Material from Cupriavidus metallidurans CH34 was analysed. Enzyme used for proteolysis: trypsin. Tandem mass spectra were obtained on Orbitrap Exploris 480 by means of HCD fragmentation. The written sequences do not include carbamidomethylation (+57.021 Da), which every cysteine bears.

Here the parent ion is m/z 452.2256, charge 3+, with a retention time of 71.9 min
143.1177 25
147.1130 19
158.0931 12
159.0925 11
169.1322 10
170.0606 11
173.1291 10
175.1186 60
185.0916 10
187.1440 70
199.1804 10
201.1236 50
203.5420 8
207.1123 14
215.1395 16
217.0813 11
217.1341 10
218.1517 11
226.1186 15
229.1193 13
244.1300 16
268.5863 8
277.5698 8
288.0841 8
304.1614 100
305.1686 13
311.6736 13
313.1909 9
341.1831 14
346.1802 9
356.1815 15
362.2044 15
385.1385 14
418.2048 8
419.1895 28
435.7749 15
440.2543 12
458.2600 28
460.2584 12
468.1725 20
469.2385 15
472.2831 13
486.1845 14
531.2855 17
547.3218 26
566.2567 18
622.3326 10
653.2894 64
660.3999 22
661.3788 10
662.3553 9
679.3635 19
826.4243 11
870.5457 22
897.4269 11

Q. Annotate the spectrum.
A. 158.0931 y1-NH3 | 175.1186 y1 | 187.1440 a2 | 215.1395 b2 | 244.1300 internal KD | 304.1614 y2 | 341.1831 internal KDP | 419.1895 y3 | 440.2543 b4-H2O | 458.2600 b4 | 566.2567 y4 | 653.2894 y5

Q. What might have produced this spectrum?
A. TIKDPFSFDER (near certain, 99%)

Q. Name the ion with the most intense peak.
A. m/z: 304.1614 | Ion: y2 | Description: the last 2 residues (ER), charge 1+